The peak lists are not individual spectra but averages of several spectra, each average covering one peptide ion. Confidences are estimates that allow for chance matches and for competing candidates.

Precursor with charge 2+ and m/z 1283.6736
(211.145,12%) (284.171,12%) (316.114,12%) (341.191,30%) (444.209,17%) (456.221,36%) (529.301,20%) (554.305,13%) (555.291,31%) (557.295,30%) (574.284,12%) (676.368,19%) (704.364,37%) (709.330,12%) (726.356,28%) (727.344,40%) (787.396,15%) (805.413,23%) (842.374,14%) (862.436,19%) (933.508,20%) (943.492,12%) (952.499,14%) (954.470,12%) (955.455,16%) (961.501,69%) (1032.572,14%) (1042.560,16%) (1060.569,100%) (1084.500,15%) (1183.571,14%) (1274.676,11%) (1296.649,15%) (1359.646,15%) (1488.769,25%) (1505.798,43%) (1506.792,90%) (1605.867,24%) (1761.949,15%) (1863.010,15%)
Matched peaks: {"284.171": "y(2) +HK", "341.191": "y(3) +G", "456.221": "y(4) +N[Deamidated]", "555.291": "y(5) +V", "727.344": "y(7) +GD", "842.374": "y(8) +D", "955.455": "y(9) +L", "1084.500": "y(10) +E", "1183.571": "y(11) +V", "1296.649": "y(12) +L", "1506.792": "y(14) +PI", "1605.867": "y(15) +V", "1761.949": "y(17) +GV", "1863.010": "y(18) +T", "444.209": "b(4)", "557.295": "b(5) +L", "704.364": "b(6) +F", "805.413": "b(7) +T", "862.436": "b(8) +G", "961.501": "b(9) +V", "1060.569": "b(10) +V", "709.330": "y(7)-18", "1488.769": "y(14)-18", "787.396": "b(7)-18", "943.492": "b(9)-18", "1042.560": "b(10)-18", "529.301": "a(5)", "676.368": "a(6)", "933.508": "a(9)", "1032.572": "a(10)", "1274.676": "precursor-18^2", "211.145": "int PI", "316.114": "int GEE"}
What it could be:
1) KGEELFTGVVPILVELDGDVN[Deamidated]GHK, probability 99%
Intensity explained: 86% | Stretches of unproven order: K1-E4, P11-I12, G18-D19, H23-K24

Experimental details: The sample material stems from Escherichia coli. Fragmentation | HCD.